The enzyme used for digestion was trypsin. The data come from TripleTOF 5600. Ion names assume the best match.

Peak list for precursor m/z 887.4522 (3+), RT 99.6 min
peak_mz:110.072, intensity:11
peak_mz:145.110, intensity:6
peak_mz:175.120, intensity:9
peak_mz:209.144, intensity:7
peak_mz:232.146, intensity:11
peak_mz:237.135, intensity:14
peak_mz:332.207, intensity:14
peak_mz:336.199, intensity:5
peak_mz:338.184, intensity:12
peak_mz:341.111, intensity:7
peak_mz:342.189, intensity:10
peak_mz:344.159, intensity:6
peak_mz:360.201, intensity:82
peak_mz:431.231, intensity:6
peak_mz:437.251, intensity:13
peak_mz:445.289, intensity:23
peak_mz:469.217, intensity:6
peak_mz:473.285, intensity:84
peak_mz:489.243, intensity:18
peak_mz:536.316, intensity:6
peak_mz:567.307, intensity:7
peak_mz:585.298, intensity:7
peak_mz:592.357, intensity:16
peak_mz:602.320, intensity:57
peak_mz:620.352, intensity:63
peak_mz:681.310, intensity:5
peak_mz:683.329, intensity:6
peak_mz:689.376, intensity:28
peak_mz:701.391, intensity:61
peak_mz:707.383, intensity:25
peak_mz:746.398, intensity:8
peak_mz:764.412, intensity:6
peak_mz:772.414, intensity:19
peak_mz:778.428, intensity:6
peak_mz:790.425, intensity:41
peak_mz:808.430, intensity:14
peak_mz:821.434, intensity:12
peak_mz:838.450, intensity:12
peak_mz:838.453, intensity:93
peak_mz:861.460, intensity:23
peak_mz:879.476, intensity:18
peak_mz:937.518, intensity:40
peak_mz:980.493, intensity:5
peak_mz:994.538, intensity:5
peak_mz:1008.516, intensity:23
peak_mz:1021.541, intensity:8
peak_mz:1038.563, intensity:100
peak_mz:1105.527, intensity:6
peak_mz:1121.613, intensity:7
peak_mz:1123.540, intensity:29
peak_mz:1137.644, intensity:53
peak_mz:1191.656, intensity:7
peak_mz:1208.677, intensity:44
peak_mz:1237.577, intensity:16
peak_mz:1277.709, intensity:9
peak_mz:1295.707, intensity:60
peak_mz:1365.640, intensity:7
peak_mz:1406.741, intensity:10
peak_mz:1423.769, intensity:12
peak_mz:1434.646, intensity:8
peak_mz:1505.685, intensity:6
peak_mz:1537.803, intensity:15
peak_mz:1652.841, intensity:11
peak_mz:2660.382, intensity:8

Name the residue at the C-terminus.
It is arginine (R).

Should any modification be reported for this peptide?
Affirmative: an iTRAQ 4-plex tag on the N-terminus.

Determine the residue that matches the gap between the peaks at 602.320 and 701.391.
The two peaks differ by 99.071; this matches valine (V), residue mass 99.068.

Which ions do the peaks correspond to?
- y1 +R, 175.120
- y4 +QGE, 489.243
- y5 +L, 602.320
- y6 +V, 701.391
- y7 +H, 838.453
- y8 +V, 937.518
- y9 +T, 1038.563
- y10 +V, 1137.644
- y11 +A, 1208.677
- y12 +S, 1295.707
- y13 +Q, 1423.769
- y14 +N, 1537.803
- y15 +D, 1652.841
- b1 +[iTRAQ4plex]-S, 232.146
- b2 +Q, 360.201
- b3 +I, 473.285
- b4 +F, 620.352
- b5 +S, 707.383
- b6 +T, 808.430
- b7 +A, 879.476
- b8 +E, 1008.516
- b9 +D, 1123.540
- b10 +N, 1237.577
- b11 +Q, 1365.640
- b17++, 980.493
- y3-NH3, 344.159
- y5-NH3, 585.298
- y7-NH3, 821.434
- y9-NH3, 1021.541
- y11-NH3, 1191.656
- y12-H2O, 1277.709
- y13-NH3, 1406.741
- b2-H2O, 342.189
- b5-H2O, 689.376
- b6-H2O, 790.425
- b7-H2O, 861.460
- b9-H2O, 1105.527
- b12-H2O, 1434.646
- b13-H2O, 1505.685
- a2, 332.207
- a3, 445.289
- a4, 592.357
- int VH, 237.135
- int TVH, 338.184
- int VTVH, 437.251
- imm. H, 110.072
- cleaved tag, 145.110

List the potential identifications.
[iTRAQ4plex]-SQIFSTAEDNQSAVTVHVLQGER
P(correct): 99%

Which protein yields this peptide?
Chaperone protein DnaK (dnaK, B5ENA3), residues 423 to 445.

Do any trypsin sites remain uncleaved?
Missed cleavages: none.